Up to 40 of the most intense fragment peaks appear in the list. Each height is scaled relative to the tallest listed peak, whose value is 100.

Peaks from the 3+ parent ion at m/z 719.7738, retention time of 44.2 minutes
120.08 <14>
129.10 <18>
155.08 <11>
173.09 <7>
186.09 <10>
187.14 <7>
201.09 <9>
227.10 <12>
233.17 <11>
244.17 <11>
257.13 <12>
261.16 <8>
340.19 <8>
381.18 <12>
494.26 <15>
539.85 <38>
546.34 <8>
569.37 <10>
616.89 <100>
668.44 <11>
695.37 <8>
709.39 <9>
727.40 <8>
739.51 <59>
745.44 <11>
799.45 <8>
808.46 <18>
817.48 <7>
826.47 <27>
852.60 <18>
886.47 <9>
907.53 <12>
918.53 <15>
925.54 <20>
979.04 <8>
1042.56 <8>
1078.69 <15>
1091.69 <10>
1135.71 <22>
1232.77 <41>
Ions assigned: y1-H2O (129.10) | int(PG) (155.08) | int(PE) (227.10) | int(PEL) (340.19) | int(PGPE) (381.18) | int(PGPEL) (494.26) | y10++ (539.85) | y12++ (616.89) | b6-H2O (709.39) | b6 (727.40) | y7 (739.51) | b7-H2O (808.46) | b7 (826.47) | y8 (852.60) | b8-H2O (907.53) | b8 (925.54) | y10 (1078.69) | y11 (1135.71) | y12 (1232.77)
Candidate sequences:
1. EQKIDLVVPGPELPLVLGLK (confidence 90%)
Theoretical neutral mass: 2156.2820 Da; Explained intensity: 70%; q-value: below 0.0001; From protein: Phosphoribosylamine--glycine ligase (purD, Q72ET0); Location: 60-79; Species: Nitratidesulfovibrio vulgaris; Neutral mass: 2156.300 Da; Residues whose order the peaks leave open: E1-L6, P11-E12, P14-K20

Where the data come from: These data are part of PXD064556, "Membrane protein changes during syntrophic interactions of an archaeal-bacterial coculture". The study's record names Nitratidesulfovibrio vulgaris str. Hildenborough and Methanococcus maripaludis S2. Proteolysis was carried out with trypsin. Mass spectrometer Orbitrap Exploris 480, fragmentation HCD.